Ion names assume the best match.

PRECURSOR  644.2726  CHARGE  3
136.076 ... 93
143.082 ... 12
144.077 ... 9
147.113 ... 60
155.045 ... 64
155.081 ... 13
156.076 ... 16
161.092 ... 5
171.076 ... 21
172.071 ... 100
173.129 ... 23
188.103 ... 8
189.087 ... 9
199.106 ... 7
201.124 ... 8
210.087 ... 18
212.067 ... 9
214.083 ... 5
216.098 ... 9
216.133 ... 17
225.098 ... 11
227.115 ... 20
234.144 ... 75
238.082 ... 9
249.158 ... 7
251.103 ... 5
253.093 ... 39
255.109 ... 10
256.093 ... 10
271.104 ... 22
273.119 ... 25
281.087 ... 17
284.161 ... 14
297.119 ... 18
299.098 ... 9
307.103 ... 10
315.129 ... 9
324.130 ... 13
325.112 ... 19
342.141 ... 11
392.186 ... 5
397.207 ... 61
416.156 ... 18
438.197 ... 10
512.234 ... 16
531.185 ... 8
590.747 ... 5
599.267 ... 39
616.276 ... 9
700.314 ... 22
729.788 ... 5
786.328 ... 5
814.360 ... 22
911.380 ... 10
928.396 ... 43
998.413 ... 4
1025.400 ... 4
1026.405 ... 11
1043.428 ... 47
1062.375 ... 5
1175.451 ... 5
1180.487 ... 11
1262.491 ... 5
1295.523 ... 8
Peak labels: 136.076 (Imm-Y), 144.077 (a2), 147.113 (y1), 155.045 (b2-NH3), 161.092 (TS-CO internal), 171.076 (TS-H2O internal), 172.071 (b2), 173.129 (SL-CO internal), 188.103 (NT-CO internal), 189.087 (TS internal), 199.106 (y3 2+), 201.124 (SL internal), 216.098 (NT internal), 216.133 (y2-H2O), 225.098 (DH-CO internal), 234.144 (y2), 251.103 (YS internal), 253.093 (DH internal), 255.109 (b3-H2O), 256.093 (b3-NH3), 273.119 (b3), 342.141 (b4-H2O), 397.207 (y3), 416.156 (YDH internal), 512.234 (y4), 590.747 (y10 2+), 599.267 (y5), 700.314 (y6), 729.788 (y12 2+), 786.328 (y13 2+), 814.360 (y7), 911.380 (y8-H2O), 928.396 (y16-H2O 2+), 1026.405 (y9-NH3), 1043.428 (y9), 1180.487 (y10), 1295.523 (y11)
Potential peptides: {"GNTSLYDHNDNTSDYSK": "almost certain, 99%"}
PTMs: none
Share of listed intensity explained: 76%
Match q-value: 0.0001
Protein: Protease 7 (ompT, P58603)
Measured neutral mass: 1929.796 Da
Order not shown by the fragments: G1-N2, N9-D10

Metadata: The material is from Escherichia coli. Experimental condition: run type: fraction series; material: cells; pool: peptides of all growth temperatures (37°C and 42°C); extract: high pH reversed-phase peptide fraction. Proteins were digested with trypsin. MS used: Q Exactive.